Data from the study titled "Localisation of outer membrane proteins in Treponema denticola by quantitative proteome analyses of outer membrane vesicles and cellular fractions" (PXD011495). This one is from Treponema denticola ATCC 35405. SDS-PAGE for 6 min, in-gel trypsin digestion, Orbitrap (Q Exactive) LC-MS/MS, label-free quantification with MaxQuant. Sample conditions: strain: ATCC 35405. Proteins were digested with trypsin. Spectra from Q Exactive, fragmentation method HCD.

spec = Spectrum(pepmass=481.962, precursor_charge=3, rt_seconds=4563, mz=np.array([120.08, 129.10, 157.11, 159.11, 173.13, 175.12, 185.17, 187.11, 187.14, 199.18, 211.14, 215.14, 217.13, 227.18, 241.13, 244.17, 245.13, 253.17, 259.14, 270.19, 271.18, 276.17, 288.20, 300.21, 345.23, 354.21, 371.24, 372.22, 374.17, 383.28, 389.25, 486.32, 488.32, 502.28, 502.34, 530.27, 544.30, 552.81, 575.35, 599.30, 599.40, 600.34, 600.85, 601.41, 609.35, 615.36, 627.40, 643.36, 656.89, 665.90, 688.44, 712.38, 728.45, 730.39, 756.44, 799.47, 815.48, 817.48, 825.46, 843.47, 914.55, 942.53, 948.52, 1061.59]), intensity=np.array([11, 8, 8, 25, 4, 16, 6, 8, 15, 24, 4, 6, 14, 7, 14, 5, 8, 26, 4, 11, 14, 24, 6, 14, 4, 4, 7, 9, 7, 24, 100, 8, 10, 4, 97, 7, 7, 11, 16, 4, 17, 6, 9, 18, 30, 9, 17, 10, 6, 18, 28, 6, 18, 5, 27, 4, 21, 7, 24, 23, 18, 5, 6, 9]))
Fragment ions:
- y2 +RI, 288.20
- y3 +T, 389.25
- y4 +I, 502.34
- y5 +V, 601.41
- y6 +S, 688.44
- y7 +E, 817.48
- y9 +PF, 1061.59
- y10²⁺ +R, 609.35
- y11²⁺ +L, 665.90
- b2 +IL, 227.18
- b3 +R, 383.28
- b5 +PF, 627.40
- b6 +E, 756.44
- b7 +S, 843.47
- b11²⁺, 656.89
- y2-H2O, 270.19
- y2-NH3, 271.18
- y3-H2O, 371.24
- y3-NH3, 372.22
- y7-H2O, 799.47
- b7-H2O, 825.46
- a2, 199.18
- a5, 599.40
- a6, 728.45
- a7, 815.48
- internal-SV-CO, 159.11
- internal-SV, 187.11
- internal-IT-CO, 187.14
- internal-IT, 215.14
- internal-PF-CO, 217.13
- internal-PF, 245.13
- internal-PFE, 374.17
- internal-RPFE, 530.27
- imm(F), 120.08
Interpretation: ILRPFESVITRI
Est. probability: 0.99
Mods: none
Explained intensity: 71%
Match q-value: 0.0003
Protein match: Alpha-amylase family protein (TDE_0107, Q73RI1)
Location: 530-541
Neutral mass: 1442.864 Da